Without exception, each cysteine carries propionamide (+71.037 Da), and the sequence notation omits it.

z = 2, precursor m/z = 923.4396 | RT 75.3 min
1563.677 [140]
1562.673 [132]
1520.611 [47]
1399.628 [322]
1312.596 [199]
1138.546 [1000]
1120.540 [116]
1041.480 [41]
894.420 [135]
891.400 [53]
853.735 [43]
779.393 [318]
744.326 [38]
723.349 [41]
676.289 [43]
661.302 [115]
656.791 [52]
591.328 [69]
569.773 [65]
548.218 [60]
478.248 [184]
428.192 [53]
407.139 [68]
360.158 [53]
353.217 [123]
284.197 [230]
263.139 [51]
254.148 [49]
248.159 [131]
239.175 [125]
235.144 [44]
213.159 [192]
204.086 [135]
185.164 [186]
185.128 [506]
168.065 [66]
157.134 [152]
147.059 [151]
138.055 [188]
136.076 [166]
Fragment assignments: 136.076 -> immonium Y, 157.134 -> a2, 185.128 -> b2, 235.144 -> internal VY-CO, 248.159 -> y2, 263.139 -> internal VY, 284.197 -> b3, 478.248 -> y4, 548.218 -> internal PFDGM, 569.773 -> y10(2+), 591.328 -> y5, 656.791 -> y11(2+), 661.302 -> internal PFDGMI, 779.393 -> y7, 894.420 -> y8, 1041.480 -> y9, 1120.540 -> y10-H2O, 1138.546 -> y10, 1312.596 -> y11, 1399.628 -> y12, 1562.673 -> y13, 1563.677 -> y13 isotope
Sequence: IAVYSCPFDGMITETK 99%
Mods: only the fixed ones | Molecular formula: C82H128N18O26S2 | Share of listed intensity explained: 72% | From protein: T-complex protein 1 subunit theta (CCT8, P50990) | Location: 239-254 | Taxon: Homo sapiens | Neutral mass: 1844.865 Da | Order not shown by the fragments: I1-A2, G10-M11, T13-E14, T15-K16

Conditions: The sample derives from Homo sapiens. The sample: material: brain tissue, Brodmann area 39; extract: sarkosyl-insoluble fraction; clinical group: Pick's disease. Digestion enzyme: trypsin. Spectra were acquired by HCD fragmentation; the instrument was Q Exactive HF.